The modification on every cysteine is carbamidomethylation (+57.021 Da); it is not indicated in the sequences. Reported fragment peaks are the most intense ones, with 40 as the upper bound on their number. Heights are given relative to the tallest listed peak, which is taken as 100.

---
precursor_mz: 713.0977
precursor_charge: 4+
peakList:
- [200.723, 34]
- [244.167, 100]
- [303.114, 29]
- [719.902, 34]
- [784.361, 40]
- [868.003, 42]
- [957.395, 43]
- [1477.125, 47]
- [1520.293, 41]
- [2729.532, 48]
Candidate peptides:
1. GGQGVADEGGEPQYQADPTQLYTAIRK [60%]
Explained peaks:
ion	m/z
y4++	244.167
b11	957.395

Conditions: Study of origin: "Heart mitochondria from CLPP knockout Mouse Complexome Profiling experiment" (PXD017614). The sample under study is from Mus musculus. Cleavage enzyme: trypsin. Instrument for these spectra: Q Exactive. Where isotope peaks gave a fragment's charge, it was converted to its singly charged m/z.